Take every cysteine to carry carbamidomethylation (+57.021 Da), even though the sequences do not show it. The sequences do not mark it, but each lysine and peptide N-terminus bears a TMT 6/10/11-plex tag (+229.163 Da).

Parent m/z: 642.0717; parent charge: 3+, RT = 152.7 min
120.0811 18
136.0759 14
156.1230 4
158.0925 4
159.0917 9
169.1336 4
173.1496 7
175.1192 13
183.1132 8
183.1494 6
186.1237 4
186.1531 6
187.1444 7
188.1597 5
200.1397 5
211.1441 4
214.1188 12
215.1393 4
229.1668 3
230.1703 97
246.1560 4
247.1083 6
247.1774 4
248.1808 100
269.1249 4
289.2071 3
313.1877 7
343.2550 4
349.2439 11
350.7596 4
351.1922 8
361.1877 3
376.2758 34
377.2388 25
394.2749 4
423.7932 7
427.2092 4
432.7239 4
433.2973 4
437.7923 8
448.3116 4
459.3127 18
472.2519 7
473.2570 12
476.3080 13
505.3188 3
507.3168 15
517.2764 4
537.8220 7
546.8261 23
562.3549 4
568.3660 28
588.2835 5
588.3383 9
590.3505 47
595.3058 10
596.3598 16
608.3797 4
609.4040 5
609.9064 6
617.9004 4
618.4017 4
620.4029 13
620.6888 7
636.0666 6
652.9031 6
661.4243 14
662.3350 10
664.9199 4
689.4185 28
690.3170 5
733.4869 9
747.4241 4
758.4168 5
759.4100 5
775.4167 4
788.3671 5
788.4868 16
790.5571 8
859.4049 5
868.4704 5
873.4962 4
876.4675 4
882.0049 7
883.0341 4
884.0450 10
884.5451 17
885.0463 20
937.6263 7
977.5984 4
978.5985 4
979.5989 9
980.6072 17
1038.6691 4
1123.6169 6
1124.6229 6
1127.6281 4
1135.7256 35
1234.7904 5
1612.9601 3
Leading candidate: FVNVVPTFGKK isolated at M+1, probability 90%
Elemental formula: C84[13C]12H154N17[15N]3O20
Theoretical neutral mass: 1922.1962 Da
Residues the ladder does not order: G9-K10
Ions assigned: y(1) (376.2758) | y(3) (790.5571) | y(4) (937.6263) | y(5) (1038.6691) | y(6) (1135.7256) | y(6)²⁺ (568.3660) | y(7) (1234.7904) | y(7)²⁺ (617.9004) | b(1) (377.2388) | b(2) (476.3080) | b(3) (590.3505) | b(4) (689.4185) | b(5) (788.4868) | a(1) (349.2439) | a(2) (448.3116) | a(3) (562.3549) | a(4) (661.4243) | prec-NH3³⁺ (636.0666) | int(VNV) (313.1877) | immonium F (120.0811) | tag ion (230.1703) | y(7)²⁺ iso1 (618.4017)

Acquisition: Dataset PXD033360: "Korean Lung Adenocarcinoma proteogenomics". Species sampled: Homo sapiens. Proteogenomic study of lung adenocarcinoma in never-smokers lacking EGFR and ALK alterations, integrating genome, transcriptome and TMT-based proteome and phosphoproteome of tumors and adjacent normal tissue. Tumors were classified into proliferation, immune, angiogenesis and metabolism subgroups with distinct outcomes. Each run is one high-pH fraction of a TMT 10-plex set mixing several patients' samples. The peptides come from proteins digested with trypsin. The spectra come from Q Exactive, and fragmentation was by HCD.